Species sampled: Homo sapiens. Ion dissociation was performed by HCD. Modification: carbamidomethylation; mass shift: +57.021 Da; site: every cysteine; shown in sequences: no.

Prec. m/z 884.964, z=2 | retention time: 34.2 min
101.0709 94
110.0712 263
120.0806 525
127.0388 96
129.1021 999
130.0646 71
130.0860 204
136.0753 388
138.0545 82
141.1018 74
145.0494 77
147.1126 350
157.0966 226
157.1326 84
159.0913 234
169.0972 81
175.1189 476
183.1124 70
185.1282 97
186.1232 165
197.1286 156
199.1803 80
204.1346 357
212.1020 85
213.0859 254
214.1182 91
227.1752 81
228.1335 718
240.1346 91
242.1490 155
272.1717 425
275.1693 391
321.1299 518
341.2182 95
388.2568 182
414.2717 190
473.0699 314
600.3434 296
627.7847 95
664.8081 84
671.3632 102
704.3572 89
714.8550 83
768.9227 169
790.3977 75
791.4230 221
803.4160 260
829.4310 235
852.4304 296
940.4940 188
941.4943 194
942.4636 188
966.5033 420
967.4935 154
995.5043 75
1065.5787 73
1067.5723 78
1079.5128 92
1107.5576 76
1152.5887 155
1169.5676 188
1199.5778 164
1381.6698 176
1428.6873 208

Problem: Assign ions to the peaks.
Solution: y1 at 147.1126, y2 at 204.1346, y3 at 275.1693, y4 at 388.2568, y6 at 600.3434, y7 at 671.3632, y9 at 829.4310, y10 at 966.5033, y11 at 1065.5787, y12 at 1152.5887, y14 at 1428.6873, y14²⁺ at 714.8550, b2 at 157.0966, b3 at 228.1335, b4 at 341.2182, b7 at 704.3572, b8 at 803.4160, b9 at 940.4940, b14 at 1381.6698, y1-NH3 at 130.0860, y2-H2O at 186.1232, a2 at 129.1021, int(AP-CO) at 141.1018, int(AI-CO) at 157.1326, int(AP) at 169.0972, int(AI) at 185.1282, int(PD) at 213.0859, int(IAG) at 242.1490, imm H at 110.0712, imm F at 120.0806, b9 13C at 941.4943

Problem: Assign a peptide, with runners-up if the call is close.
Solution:
1. GVAIFESVHGTAPDIAGK, 0.99